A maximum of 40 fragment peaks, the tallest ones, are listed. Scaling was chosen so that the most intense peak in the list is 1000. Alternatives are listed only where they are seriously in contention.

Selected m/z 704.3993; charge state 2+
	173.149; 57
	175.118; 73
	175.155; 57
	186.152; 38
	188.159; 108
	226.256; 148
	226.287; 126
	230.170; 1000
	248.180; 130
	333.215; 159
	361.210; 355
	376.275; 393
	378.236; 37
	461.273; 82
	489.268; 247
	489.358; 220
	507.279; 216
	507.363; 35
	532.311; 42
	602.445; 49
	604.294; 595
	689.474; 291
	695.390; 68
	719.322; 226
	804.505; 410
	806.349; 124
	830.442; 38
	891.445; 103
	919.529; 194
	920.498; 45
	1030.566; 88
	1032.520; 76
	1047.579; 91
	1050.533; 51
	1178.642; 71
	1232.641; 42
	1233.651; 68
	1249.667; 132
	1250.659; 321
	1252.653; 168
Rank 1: [+229.1629]-MQN[+0.9840]DSILK[+229.1629] 0.99
Mods: a TMT 6/10/11-plex tag on the N-terminus, deamidation on N3 and a TMT 6/10/11-plex tag on K8; Mass error: -0.3 ppm; Cleavages seen: 7 of 7; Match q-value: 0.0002; Organism: Homo sapiens; Order taken from the database: none
Labelled peaks: intact tag 230.170; a1+ 333.215; b1+ 361.210; y1+ 376.275; a2+ 461.273; b2+ 489.268; y2+ 489.358; y3+ 602.445; b3+ 604.294; y4+ 689.474; prec-H2O++ 695.390; b4+ 719.322; y5+ 804.505; b5+ 806.349; y6+ 919.529; y7-NH3+ 1030.566; b7+ 1032.520; y7+ 1047.579

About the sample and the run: Biological source: Homo sapiens. The proteins underwent trypsin digestion. The instrument in this experiment was Orbitrap Fusion; ions were fragmented by HCD.